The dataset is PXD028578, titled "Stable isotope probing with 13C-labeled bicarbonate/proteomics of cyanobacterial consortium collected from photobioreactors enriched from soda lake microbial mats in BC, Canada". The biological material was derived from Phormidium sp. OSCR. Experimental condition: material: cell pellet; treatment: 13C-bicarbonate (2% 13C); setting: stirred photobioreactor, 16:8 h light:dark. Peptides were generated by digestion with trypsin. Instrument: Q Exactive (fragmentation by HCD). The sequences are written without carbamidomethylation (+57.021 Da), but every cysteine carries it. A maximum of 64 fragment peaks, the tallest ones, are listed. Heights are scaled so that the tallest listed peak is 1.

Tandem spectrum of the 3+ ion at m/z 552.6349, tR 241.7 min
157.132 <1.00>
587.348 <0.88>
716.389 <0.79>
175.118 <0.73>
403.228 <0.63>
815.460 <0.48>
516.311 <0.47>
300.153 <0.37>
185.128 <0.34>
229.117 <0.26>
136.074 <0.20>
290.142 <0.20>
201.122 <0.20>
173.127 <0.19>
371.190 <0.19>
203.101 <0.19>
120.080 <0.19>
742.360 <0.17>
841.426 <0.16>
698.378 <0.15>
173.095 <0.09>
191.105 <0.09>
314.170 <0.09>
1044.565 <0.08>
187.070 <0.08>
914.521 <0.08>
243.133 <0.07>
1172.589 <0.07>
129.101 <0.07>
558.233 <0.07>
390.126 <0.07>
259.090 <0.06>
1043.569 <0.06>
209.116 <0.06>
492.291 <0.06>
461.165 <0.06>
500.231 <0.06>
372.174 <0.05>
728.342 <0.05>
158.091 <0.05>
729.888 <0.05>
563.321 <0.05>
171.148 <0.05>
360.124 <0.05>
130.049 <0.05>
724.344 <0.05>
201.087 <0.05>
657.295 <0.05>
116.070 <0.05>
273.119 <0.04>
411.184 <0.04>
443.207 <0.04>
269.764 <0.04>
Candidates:
* AIDALEEVVEALIDR: 99%
Mods: none | Intensity explained: 80% | Backbone bonds with an ion: 12 of 14 | Observed mass: 1654.883 Da | Residues the ladder does not order: A1-I2, L5-E6
Matched peaks:
157.132 <1.00> (a2)
587.348 <0.88> (y5)
716.389 <0.79> (y6)
175.118 <0.73> (y1)
403.228 <0.63> (y3)
815.460 <0.48> (y7)
516.311 <0.47> (y4)
300.153 <0.37> (b3)
185.128 <0.34> (b2)
229.117 <0.26> (internal ID)
136.074 <0.20> (?)
290.142 <0.20> (y2)
201.122 <0.20> (internal ID-CO)
173.127 <0.19> (?)
371.190 <0.19> (b4)
203.101 <0.19> (?)
120.080 <0.19> (?)
742.360 <0.17> (b7)
841.426 <0.16> (b8)
698.378 <0.15> (y6-H2O)
173.095 <0.09> (?)
191.105 <0.09> (?)
314.170 <0.09> (internal ALE)
1044.565 <0.08> (y9 iso1)
187.070 <0.08> (internal DA)
914.521 <0.08> (y8)
243.133 <0.07> (internal LE)
1172.589 <0.07> (?)
129.101 <0.07> (?)
558.233 <0.07> (?)
390.126 <0.07> (?)
259.090 <0.06> (internal EE)
1043.569 <0.06> (y9)
209.116 <0.06> (?)
492.291 <0.06> (?)
461.165 <0.06> (?)
500.231 <0.06> (?)
372.174 <0.05> (internal LEE)
728.342 <0.05> (?)
158.091 <0.05> (y1-NH3)
729.888 <0.05> (?)
563.321 <0.05> (?)
171.148 <0.05> (?)
360.124 <0.05> (?)
130.049 <0.05> (?)
724.344 <0.05> (b7-H2O)
201.087 <0.05> (internal EA)
657.295 <0.05> (?)
116.070 <0.05> (?)
273.119 <0.04> (y2-NH3)
411.184 <0.04> (?)
443.207 <0.04> (internal ALEE)
269.764 <0.04> (?)